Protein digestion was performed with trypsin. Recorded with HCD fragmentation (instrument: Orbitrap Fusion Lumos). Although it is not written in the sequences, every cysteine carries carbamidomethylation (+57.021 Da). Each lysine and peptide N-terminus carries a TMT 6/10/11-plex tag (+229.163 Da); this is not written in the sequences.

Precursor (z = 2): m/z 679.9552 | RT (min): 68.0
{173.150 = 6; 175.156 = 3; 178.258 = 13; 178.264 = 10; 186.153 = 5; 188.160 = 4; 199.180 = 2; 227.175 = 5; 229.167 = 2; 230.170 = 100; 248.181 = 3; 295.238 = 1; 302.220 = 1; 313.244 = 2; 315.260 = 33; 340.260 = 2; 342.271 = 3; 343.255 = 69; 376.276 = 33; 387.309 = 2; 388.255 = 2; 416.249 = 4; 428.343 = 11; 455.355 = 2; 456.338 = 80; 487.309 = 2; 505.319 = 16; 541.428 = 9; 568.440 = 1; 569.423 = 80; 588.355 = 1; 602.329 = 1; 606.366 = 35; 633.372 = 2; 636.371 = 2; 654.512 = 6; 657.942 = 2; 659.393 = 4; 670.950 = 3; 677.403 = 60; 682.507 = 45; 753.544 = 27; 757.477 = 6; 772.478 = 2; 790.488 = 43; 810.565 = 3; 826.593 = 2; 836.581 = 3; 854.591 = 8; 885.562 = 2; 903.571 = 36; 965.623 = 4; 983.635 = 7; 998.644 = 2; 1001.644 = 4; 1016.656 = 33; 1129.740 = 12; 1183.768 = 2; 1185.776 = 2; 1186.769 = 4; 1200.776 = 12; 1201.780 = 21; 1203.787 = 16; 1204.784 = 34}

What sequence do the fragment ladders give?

A precursor at m/z 679.9552 with charge 2+ means a neutral mass of 1357.896 Da.

For the y series, read from the C-terminus and start from water plus a proton (19.018):
y1 376.276: +357.258 = K(+229.16)
y2 505.319: +129.043 = E
y3 606.366: +101.047 = T
y4 677.403: +71.037 = A
y5 790.488: +113.085 = L/I
y6 903.571: +113.083 = L/I
y7 1016.656: +113.085 = L/I
From the last y ion to the intact peptide (MH+): 342.25 = L/I with the terminal +229.16

b ladder, starting at 1.007 for a proton, read from the N-terminus:
b1 343.255: +342.248 = L/I with the terminal +229.16
b2 456.338: +113.083 = L/I
b3 569.423: +113.085 = L/I
b4 682.507: +113.084 = L/I
b5 753.544: +71.037 = A
b6 854.591: +101.047 = T
b7 983.635: +129.044 = E
The whole peptide (MH+ - H2O) lies 357.26 above the last b ion, matching K(+229.16)

Spectrum assigned to LLLIATEK (calc. 1357.895 Da). The ladders do not distinguish L from I.

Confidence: secure
Identified fragments: y1+ at 376.276, y2+ at 505.319, y3+ at 606.366, y4+ at 677.403, y5+ at 790.488, y6+ at 903.571, y7+ at 1016.656, b1+ at 343.255, b2+ at 456.338, b3+ at 569.423, b4+ at 682.507, b5+ at 753.544, b6+ at 854.591, b7+ at 983.635, y2-H2O+ at 487.309, y3-H2O+ at 588.355, y4-H2O+ at 659.393, y5-H2O+ at 772.478, y6-H2O+ at 885.562, y7-H2O+ at 998.644, b6-H2O+ at 836.581, b7-H2O+ at 965.623, a1+ at 315.260, a2+ at 428.343, a3+ at 541.428, a4+ at 654.512, a6+ at 826.593, parent-H2O++ at 670.950, internal-LL-CO at 199.180, internal-LL at 227.175, internal-LLI at 340.260, cleaved tag at 230.170